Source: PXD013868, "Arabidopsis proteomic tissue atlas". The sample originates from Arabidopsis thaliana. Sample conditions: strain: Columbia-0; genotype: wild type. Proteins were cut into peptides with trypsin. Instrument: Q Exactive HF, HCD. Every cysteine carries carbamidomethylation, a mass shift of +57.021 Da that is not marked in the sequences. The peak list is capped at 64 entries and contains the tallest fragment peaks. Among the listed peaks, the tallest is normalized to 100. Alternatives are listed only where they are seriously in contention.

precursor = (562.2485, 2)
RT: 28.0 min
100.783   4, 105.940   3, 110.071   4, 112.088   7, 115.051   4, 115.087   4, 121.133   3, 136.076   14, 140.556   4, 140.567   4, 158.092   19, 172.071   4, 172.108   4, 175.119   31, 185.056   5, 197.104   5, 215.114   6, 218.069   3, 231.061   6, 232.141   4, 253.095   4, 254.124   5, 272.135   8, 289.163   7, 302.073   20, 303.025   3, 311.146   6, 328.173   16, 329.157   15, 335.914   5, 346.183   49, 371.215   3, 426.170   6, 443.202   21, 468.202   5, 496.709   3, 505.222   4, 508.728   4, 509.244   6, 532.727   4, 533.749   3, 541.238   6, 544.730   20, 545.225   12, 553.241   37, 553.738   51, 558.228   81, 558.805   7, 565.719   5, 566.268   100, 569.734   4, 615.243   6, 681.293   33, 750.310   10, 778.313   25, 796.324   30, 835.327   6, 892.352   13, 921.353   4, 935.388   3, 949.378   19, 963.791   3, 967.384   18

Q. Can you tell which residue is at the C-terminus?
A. Arginine, written R.

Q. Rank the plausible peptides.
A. GGGRDDGYGGGR - 0.99

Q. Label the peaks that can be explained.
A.
| m/z | ion |
|---|---|
| 112.088 | imm(R-NH3) |
| 115.051 | b2 |
| 136.076 | imm(Y) |
| 158.092 | y1-NH3 |
| 172.071 | b3 |
| 175.119 | y1 |
| 215.114 | y2-NH3 |
| 231.061 | DD internal |
| 232.141 | y2 |
| 272.135 | y3-NH3 |
| 289.163 | y3 |
| 311.146 | b4-NH3 |
| 328.173 | b4 |
| 329.157 | y4-NH3 |
| 346.183 | y4 |
| 426.170 | b5-NH3 |
| 443.202 | b5 |
| 468.202 | y9-NH3++ |
| 496.709 | y10-NH3++ |
| 505.222 | y10++ |
| 509.244 | y5 |
| 553.241 | precursor-H2O++ |
| 553.738 | precursor-NH3++ |
| 558.228 | b6 |
| 566.268 | y6 |
| 615.243 | b7 |
| 681.293 | y7 |
| 778.313 | b8 |
| 796.324 | y8 |
| 835.327 | b9 |
| 892.352 | b10 |
| 935.388 | y9-NH3 |
| 949.378 | b11 |

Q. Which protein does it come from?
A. DNA/RNA-binding protein Alba-like domain-containing protein (AXX17_At3g06940, A0A178V8F0), residues 300 to 311; it is shared, with other genes numbering 4.

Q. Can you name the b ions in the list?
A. b2, b3, b4, b5, b6, b7, b8, b9, b10 and b11.

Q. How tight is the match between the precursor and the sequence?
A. theoretical_mz=562.2474; error=+2.0 ppm.

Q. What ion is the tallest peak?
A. That's y6 at m/z 566.268, in other words the last 6 residues (GYGGGR), charge 1+.